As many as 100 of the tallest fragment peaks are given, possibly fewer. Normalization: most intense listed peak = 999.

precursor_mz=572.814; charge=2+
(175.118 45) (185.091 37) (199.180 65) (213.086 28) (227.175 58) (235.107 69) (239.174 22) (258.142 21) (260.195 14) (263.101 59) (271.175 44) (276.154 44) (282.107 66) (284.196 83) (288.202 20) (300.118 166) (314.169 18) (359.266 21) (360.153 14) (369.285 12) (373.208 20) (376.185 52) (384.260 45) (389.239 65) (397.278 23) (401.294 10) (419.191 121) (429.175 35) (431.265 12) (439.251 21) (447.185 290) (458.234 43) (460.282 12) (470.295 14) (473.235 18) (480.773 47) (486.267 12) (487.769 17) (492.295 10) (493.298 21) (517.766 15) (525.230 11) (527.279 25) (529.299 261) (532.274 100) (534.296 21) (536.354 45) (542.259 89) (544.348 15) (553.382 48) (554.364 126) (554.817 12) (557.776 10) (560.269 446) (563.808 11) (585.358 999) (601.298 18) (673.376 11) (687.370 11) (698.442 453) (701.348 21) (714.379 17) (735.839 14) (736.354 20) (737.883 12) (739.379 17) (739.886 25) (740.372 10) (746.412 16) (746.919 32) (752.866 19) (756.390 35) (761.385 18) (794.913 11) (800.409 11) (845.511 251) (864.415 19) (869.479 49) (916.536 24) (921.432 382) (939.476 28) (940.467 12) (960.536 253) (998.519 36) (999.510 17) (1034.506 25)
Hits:
1. SPDFIPVIQ(+0.98)K (99%)
Mods: deamidation on Q9
Molecular formula: C54H85N11O16
Theoretical neutral mass: 1143.6176 Da
Share of listed intensity explained: 70%
Bonds covered: 8 of 9
Residues the ladder does not order: P6-V7
Matched peaks: 276.154 y_2 +Q(+0.98)K | 389.239 y_3 +I | 585.358 y_5 +PV | 698.442 y_6 +I | 845.511 y_7 +F | 960.536 y_8 +D | 480.773 y_8^2 | 529.299 y_9^2 +P | 185.091 b_2 +SP | 300.118 b_3 +D | 447.185 b_4 +F | 560.269 b_5 +I | 756.390 b_7 +PV | 869.479 b_8 +I | 998.519 b_9 +Q(+0.98) | 258.142 y_2-18 | 470.295 y_4-18 | 282.107 b_3-18 | 429.175 b_4-18 | 542.259 b_5-18 | 419.191 a_4 | 532.274 a_5 | 563.808 parent-18^2 | 213.086 int PD | 235.107 int DF-28 | 263.101 int DF | 360.153 int PDF | 376.185 int DFI | 439.251 int PVIQ(+0.98) | 473.235 int PDFI

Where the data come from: Protease for the digest: trypsin. The instrument in this experiment was LTQ Orbitrap Velos; ions were fragmented by CID.